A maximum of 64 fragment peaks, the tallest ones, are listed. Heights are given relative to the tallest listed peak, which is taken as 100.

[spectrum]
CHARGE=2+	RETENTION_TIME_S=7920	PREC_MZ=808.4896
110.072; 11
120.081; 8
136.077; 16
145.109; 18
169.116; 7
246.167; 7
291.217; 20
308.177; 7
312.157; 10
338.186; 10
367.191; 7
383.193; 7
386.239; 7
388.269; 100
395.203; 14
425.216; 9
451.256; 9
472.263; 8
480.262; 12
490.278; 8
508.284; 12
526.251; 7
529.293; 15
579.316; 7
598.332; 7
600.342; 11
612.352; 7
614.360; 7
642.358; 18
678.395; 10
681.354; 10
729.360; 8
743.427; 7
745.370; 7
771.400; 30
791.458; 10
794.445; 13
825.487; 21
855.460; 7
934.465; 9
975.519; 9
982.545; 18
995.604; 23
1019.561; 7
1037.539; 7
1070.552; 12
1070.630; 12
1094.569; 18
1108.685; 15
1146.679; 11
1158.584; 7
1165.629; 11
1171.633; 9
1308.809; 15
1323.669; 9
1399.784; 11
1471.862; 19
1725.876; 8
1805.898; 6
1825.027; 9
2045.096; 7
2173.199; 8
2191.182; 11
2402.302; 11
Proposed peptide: (itraq4)-YSIIGLPAQQILR
Confidence: 0.99
Formula: C72[13C]3H126N19[15N]O19
Theoretical neutral mass: 1614.9579 Da
Cleavages seen: 6 of 12
Source protein: Anthranilate synthase component 1 (trpE, A0A2W1KCS2)
Organism: Acidithiobacillus ferrooxidans
Fragment assignments: 995.604: y_9+; 825.487: y_7+; 145.109: whole tag; 136.077: Imm-Y; 1108.685: y_10+; 1308.809: y_12+; 395.203: b_2+; 508.284: b_3+; 678.395: b_5+; 490.278: b_3-H2O+; 308.177: b_1+

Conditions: Organism(s): Acidithiobacillus ferrooxidans ATCC 53993. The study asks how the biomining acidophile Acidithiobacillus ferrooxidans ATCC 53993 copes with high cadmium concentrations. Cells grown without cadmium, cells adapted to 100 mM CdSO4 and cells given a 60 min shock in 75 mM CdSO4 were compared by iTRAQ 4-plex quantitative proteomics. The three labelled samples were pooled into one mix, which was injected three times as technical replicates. Experimental condition: strain: ATCC 53993; material: cells; itraq mix: control (114), adapted to 100 mM CdSO4 (115), 60 min shock in 75 mM CdSO4 (116). Protein cleavage by trypsin. The data come from TripleTOF 5600.